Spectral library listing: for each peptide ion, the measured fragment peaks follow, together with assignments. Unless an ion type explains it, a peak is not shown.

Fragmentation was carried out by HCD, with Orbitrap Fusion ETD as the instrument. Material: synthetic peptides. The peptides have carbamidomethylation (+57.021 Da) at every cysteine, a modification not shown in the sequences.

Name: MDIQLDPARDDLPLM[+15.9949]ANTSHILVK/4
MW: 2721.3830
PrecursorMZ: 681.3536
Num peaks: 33
104.053 43 imm M
110.071 12 imm H
130.086 13 y1-17
147.113 27 y1
201.123 24 DI-28 internal
219.079 30 a2
229.119 14 DI internal
242.151 27 IQ internal
246.181 11 y2
247.074 100 b2
357.176 28 DIQ internal
359.265 11 y3
360.158 23 b3
488.218 13 b4
491.786 12 y9^2
565.304 25 y10^2
668.334 22 PARDDL internal
669.691 37 y18^3
670.374 68 y12^2
696.441 17 y6
708.034 17 y19^3
745.732 31 y20^3
788.420 30 y21^3
797.490 24 y7
864.458 7 y23^3
864.781 16 y23^3 13C
897.442 20 b16-18^2
982.571 50 y9
1004.043 40 y18^2
1004.531 38 y18^2 13C
1061.551 17 y19^2
1065.608 11 y10-64
1129.603 23 y10
Posterior probability: 0.99